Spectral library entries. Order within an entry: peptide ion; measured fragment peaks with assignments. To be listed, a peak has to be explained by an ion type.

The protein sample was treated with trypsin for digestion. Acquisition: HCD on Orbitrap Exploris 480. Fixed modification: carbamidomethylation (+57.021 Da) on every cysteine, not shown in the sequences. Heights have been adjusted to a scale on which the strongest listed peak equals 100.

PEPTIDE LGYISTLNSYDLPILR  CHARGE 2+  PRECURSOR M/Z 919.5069
136.08[100] <imm. Y>
175.12[12] <y1>
201.12[5] <IS internal>
228.13[5] <LN internal>
288.20[6] <y2>
334.18[56] <b3>
419.26[13] <a4>
447.26[6] <b4>
481.31[4] <y4-NH3>
498.34[30] <y4>
611.42[35] <y5>
617.33[5] <b6-H2O>
635.34[4] <b6>
726.45[11] <y6>
889.52[14] <y7>
976.55[25] <y8>
1073.57[7] <y9-NH3>
1090.59[60] <y9>
1203.67[29] <y10>
1286.71[5] <y11-H2O>
1304.72[31] <y11>
1373.74[9] <y12-H2O>
1374.74[13] <y12-H2O isotope>
1391.75[75] <y12>
1504.84[8] <y13>
Match probability: 0.99

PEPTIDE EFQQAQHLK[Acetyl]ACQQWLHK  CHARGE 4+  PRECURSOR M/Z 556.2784
110.07[51] <imm. H>
120.08[100] <imm. F>
126.09[45] <imm. K(ac)-NH3>
129.10[25] <y1-H2O>
130.09[24] <y1-NH3>
133.04[27] <imm. C(cam)>
147.11[43] <y1>
159.09[23] <imm. W>
232.08[6] <AC internal>
249.12[44] <a2>
251.15[11] <HL internal>
257.12[6] <QQ internal>
259.11[29] <b2-H2O>
266.16[16] <y2-H2O>
276.13[13] <FQ internal>
284.17[41] <y2>
289.10[6] <CQ internal>
387.17[24] <b3-H2O>
397.26[15] <y3>
500.24[7] <y7++>
563.96[8] <y13+++>
564.29[9] <y13+++ isotope>
583.33[26] <y4>
620.82[8] <y9++>
694.37[9] <y5-NH3>
711.39[14] <y5>
745.89[12] <y11++>
822.42[12] <y6-NH3>
839.45[12] <y6>
845.44[6] <y13++>
999.48[16] <y7>
1070.52[16] <y8>
Match probability: 0.90

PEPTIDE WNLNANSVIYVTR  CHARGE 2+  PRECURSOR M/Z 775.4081
136.08[56] <imm. Y>
159.09[100] <imm. W>
175.12[53] <y1>
276.17[19] <y2>
284.10[52] <b2-NH3>
301.13[54] <b2>
375.23[16] <y3>
538.30[51] <y4>
651.38[64] <y5>
750.45[20] <y6>
837.49[40] <y7>
951.52[50] <y8>
1022.56[48] <y9>
1136.61[72] <y10>
1249.69[54] <y11>
1363.73[16] <y12>
Match probability: 0.99